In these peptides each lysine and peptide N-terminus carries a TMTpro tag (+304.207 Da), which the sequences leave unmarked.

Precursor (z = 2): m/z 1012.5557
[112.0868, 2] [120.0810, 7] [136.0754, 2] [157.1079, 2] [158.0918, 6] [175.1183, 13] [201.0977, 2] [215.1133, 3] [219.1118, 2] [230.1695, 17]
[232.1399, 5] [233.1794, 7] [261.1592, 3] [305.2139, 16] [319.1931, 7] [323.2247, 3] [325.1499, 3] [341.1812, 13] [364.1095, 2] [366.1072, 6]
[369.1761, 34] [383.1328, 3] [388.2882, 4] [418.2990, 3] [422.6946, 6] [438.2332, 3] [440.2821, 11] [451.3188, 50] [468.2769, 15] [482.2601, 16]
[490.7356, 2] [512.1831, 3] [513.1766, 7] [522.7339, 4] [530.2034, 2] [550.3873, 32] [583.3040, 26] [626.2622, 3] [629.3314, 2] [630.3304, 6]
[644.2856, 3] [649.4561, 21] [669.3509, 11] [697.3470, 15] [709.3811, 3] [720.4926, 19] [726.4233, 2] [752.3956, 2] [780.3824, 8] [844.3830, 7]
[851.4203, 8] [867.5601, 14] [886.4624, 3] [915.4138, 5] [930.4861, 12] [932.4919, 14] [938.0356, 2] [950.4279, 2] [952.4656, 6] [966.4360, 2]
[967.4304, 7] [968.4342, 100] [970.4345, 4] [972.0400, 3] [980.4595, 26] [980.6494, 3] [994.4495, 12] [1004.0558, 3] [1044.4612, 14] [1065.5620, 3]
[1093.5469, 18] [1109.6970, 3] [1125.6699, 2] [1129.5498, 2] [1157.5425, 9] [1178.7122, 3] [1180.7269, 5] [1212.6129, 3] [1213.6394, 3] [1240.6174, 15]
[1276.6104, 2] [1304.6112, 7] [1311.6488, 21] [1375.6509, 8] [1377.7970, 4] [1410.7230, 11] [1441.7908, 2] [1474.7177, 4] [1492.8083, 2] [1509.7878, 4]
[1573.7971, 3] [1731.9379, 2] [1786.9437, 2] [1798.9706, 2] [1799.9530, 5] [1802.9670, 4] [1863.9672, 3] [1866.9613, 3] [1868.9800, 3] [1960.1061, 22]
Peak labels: y1 +K at 451.32, y2 +V at 550.39, y3 +V at 649.46, y4 +A at 720.49, y5 +F at 867.56, y6 +L at 980.65, y7 +E at 1109.70, y8 +A at 1180.73, y10 +NM(ox) at 1441.79, b1 +Y at 468.28, b2 +D at 583.30, b3 +N at 697.35, b4 +M(ox) at 844.38, b5 +A at 915.41, b6 +E at 1044.46, b7 +L at 1157.54, b8 +F at 1304.61, b9 +A at 1375.65, b10 +V at 1474.72, b11 +V at 1573.80, y10-CH4SO at 1377.80, b4-CH4SO at 780.38, b5-CH4SO at 851.42, b6-CH4SO at 980.46, b7-CH4SO at 1093.55, b8-CH4SO at 1240.62, b9-CH4SO at 1311.65, b10-CH4SO at 1410.72, b11-CH4SO at 1509.79, a1 at 440.28, a3 at 669.35, a7 at 1129.55, a8 at 1276.61, immonium F at 120.08, immonium Y at 136.08, whole tag at 305.21
Peptide call: YDNM(ox)AELFAVVK 0.99
PTMs: oxidation on M4; Monoisotopic mass: 2023.0945 Da; Precursor error: +1.1 ppm; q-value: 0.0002; Taxon: Mus musculus; Precursor neutral mass: 2023.097 Da; Order not fixed by the main ion series: none

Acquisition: Source species: Mus musculus. Sample conditions: strain: C57BL/6J; genotype: wild type; mixed in run: ages 6, 15, 24 and 30 months. The protease here was trypsin. The instrument in this experiment was Orbitrap Fusion Lumos.